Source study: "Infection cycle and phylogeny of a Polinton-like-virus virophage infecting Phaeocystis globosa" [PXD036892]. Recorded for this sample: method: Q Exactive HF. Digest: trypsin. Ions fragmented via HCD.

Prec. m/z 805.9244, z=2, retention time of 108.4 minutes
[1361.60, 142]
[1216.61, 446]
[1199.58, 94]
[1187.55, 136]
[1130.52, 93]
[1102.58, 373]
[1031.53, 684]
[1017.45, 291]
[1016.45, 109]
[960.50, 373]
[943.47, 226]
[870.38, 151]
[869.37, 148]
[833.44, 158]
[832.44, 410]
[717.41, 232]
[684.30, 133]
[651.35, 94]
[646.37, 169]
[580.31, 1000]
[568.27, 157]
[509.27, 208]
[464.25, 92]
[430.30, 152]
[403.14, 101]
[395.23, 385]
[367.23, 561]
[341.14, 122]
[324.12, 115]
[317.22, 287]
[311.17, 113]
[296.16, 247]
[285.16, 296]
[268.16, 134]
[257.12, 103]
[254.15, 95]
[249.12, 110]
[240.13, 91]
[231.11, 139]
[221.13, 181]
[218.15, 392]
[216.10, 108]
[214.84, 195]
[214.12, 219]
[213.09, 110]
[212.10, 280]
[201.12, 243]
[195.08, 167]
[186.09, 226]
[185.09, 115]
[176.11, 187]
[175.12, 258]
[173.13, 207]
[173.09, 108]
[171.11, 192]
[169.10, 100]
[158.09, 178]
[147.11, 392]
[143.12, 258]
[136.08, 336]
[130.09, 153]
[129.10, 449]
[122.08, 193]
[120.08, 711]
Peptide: (-17.03)-QLAVNAAQDATDIVAK (near certain)
Modified residues: cyclisation to pyroglutamate on the N-terminus
Chemical formula: C69H115N19O25
Theoretical neutral mass: 1609.8312 Da
Explained intensity: 63%
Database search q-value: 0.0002
Stretches of unproven order: Q1-A3, T11-D12
Fragment matches:
129.10  y1-H2O
130.09  y1-NH3
143.12  AV-CO internal
147.11  y1
158.09  NA-CO internal
171.11  AV internal
173.09  AT internal
186.09  NA internal
201.12  y2-NH3
214.12  VN internal
218.15  y2
257.12  NAA internal
268.16  a3
285.16  AVN internal
296.16  b3
317.22  y3
367.23  a4
395.23  b4
403.14  DATD internal
430.30  y4
509.27  b5
580.31  b6
646.37  y6
651.35  b7
717.41  y7
832.44  y8
943.47  y9-NH3
960.50  y9
1031.53  y10
1102.58  y11
1199.58  y12-NH3
1216.61  y12